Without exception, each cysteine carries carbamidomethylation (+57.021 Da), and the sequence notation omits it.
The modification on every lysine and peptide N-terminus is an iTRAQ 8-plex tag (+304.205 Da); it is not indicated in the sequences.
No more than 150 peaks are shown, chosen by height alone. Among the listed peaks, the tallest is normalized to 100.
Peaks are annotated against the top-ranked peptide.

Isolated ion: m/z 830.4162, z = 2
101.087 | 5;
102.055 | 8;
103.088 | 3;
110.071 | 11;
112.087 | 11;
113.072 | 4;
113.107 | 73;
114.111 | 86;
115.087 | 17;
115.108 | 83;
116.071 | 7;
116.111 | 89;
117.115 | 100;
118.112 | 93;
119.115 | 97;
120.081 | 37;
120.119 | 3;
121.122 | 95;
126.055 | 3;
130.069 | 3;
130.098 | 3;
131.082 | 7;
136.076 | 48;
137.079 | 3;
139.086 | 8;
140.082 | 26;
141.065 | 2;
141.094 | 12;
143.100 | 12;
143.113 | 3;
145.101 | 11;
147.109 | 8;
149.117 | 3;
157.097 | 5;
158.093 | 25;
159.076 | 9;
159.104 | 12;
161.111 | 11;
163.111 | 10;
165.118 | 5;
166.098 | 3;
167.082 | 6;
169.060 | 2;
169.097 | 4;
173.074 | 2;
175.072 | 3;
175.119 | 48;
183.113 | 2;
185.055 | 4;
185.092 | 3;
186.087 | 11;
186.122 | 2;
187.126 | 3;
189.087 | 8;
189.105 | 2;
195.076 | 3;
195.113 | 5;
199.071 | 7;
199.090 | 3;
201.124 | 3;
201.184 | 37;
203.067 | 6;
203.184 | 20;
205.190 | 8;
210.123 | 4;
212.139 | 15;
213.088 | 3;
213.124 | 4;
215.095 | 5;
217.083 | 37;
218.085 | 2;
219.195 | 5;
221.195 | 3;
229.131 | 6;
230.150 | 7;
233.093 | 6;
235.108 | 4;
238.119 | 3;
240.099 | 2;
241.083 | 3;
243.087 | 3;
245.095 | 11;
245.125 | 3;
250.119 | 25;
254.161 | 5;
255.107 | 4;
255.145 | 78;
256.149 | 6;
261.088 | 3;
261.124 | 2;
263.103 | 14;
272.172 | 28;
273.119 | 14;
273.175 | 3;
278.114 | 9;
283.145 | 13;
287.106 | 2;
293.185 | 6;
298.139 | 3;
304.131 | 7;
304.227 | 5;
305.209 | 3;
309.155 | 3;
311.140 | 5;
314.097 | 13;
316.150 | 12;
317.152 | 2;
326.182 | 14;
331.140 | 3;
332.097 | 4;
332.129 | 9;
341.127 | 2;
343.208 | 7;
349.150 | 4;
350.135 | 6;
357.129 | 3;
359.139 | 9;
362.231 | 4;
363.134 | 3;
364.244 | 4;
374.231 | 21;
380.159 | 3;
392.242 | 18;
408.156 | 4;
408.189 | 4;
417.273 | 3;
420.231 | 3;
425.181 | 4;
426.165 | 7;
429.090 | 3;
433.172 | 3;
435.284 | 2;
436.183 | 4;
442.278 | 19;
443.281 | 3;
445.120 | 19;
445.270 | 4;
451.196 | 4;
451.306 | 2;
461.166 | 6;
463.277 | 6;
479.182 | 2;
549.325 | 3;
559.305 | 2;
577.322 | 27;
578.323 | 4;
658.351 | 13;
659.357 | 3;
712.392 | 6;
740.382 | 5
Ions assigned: y1 +R 175.12; y2 +P 272.17; y3 +A 343.21; y4 +V 442.28; y6 +SE 658.35; b1 +S 392.24; b2 +A 463.28; b3 +N 577.32; b4 +Y 740.38; y1-NH3 158.09; y2-H2O 254.16; y2-NH3 255.15; y3-NH3 326.18; b2-H2O 445.27; b3-H2O 559.31; a1 364.24; a2 435.28; a3 549.33; a4 712.39; int SEV-H2O 298.14; int SEV 316.15; int FDS-H2O 332.13; int ANY 349.15; int FDS 350.14; int NYF 425.18; int YFD 426.17; int FDSE 479.18; imm. E 102.06; imm. R-NH3 112.09; imm. Y 136.08; intact tag 305.21; reporter ion 113.11; reporter ion 114.11; reporter ion 115.11; reporter ion 116.11; reporter ion 117.12; reporter ion 118.11; reporter ion 119.12; reporter ion 120.12; reporter ion 121.12; imm. Y isotope 137.08; y2-NH3 isotope 256.15; y2 isotope 273.18; int SEV isotope 317.15; y4 isotope 443.28; b3 isotope 578.32; y6 isotope 659.36
Suggested sequence: SANYFDSEVAPR
Assignment confidence: 99%
Molecular formula: C66[13C]7H110N19[15N]O24; Calculated monoisotopic mass: 1658.8207 Da; Mass error: -1.7 ppm; Share of listed intensity explained: 61%; Bond coverage: 9 of 11; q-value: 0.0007; Protein match: Bifunctional heparan sulfate N-deacetylase/N-sulfotransferase 1 (Ndst1, Q02353); Neutral mass: 1658.818 Da; Residues whose order the peaks leave open: F5-D6, S7-E8

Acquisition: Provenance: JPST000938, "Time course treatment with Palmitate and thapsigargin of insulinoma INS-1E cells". Species: Rattus rattus. Sample details: material: INS-1E insulinoma cells; strain: INS-1E. Enzyme: trypsin. Run on LTQ Orbitrap Velos, fragmented with HCD.